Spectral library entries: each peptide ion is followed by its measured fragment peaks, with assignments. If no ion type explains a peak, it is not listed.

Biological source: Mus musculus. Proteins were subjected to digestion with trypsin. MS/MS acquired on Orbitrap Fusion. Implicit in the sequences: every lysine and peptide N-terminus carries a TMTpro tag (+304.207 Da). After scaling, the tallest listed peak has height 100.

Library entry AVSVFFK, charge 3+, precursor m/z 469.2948
120.081(100) (immonium F)
451.322(55) (y1)
305.216(50) (whole tag)
598.390(31) (y2)
661.422(13) (b4)
745.458(4) (y3)
580.380(4) (y2-H2O)
633.427(3) (a4)
780.495(2) (a5)
643.411(1) (b4-H2O)
808.491(1) (b5)
Confidence in the match: very likely

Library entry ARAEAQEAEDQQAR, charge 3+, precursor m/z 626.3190
502.275(100) (y4)
688.345(44) (b10++)
175.119(41) (y1)
817.382(40) (y7)
1145.521(34) (y10)
530.790(31) (b7++)
617.302(28) (y5)
630.830(23) (b9++)
715.408(22) (b4-NH3)
1074.484(19) (y9)
946.426(18) (y8)
746.347(18) (y6)
1345.604(18) (y12)
566.308(15) (b8++)
586.365(15) (b3-NH3)
158.093(14) (y1-NH3)
515.326(13) (b2-NH3)
201.088(12) (AE internal)
374.217(10) (y3)
1274.565(10) (y11)
244.094(10) (DQ internal)
357.190(9) (y3-NH3)
229.130(8) (y2-NH3)
484.264(7) (y4-H2O)
Confidence in the match: near certain

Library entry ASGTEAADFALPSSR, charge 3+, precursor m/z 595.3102
446.237(100) (y4)
750.397(74) (b5)
120.081(58) (immonium F)
621.355(52) (b4)
429.211(45) (y4-NH3)
777.427(42) (y7)
630.359(42) (y6)
376.253(41) (b1)
603.344(37) (b4-H2O)
1007.499(33) (b8)
559.322(32) (y5)
520.307(32) (b3)
821.434(20) (b6)
175.119(18) (y1)
732.386(15) (b5-H2O)
263.104(15) (DF internal)
463.284(14) (b2)
235.108(12) (DF-CO internal)
258.109(10) (AAD internal)
334.140(10) (ADF internal)
349.184(10) (y3)
428.227(9) (y4-H2O)
245.125(7) (y2-NH3)
Confidence in the match: near certain

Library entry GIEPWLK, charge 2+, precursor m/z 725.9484
847.539(100) (y4)
604.365(97) (b3)
451.321(94) (y1)
475.322(42) (b2)
564.403(40) (y2)
362.238(30) (b1)
Confidence in the match: near certain